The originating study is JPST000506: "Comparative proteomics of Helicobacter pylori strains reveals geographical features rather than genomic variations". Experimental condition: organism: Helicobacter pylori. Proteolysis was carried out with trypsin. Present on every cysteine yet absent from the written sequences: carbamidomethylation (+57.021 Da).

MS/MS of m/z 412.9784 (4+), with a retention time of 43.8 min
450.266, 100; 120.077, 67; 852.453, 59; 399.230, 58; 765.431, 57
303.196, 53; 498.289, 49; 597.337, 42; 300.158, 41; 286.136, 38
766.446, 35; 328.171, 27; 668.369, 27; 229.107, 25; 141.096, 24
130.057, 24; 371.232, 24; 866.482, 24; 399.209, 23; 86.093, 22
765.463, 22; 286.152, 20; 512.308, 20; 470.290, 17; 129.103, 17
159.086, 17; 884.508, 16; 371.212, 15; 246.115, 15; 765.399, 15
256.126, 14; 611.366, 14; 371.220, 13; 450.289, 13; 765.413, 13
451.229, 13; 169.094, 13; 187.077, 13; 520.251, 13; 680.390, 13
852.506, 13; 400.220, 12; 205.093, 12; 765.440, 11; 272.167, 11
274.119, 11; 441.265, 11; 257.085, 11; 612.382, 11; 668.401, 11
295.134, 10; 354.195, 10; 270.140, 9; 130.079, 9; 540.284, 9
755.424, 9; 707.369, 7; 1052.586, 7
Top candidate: VADLVLWSPAFFGVK
Chance of being right: 0.99
PTMs: none | Order not shown by the fragments: V1-D3, G13-K15
Peak labels: 86.09 (imm L/I), 120.08 (imm F), 129.10 (y(1)-H2O), 169.09 (int. PA), 205.09 (int. FG), 256.13 (int. SPA), 274.12 (int. WS), 286.14 (b(3)), 300.16 (int. ADL), 303.20 (y(3)), 371.22 (a(4)), 399.23 (b(4)), 441.27 (int. DLVL), 450.27 (y(4)), 451.23 (int. FFGV), 470.29 (a(5)), 498.29 (b(5)), 520.25 (int. PAFFG), 597.34 (y(5)), 611.37 (b(6)), 668.37 (y(6)), 765.43 (y(7)), 766.45 (y(7) isotope), 852.45 (y(8)), 866.48 (b(8)-H2O), 884.51 (b(8)), 1052.59 (b(10))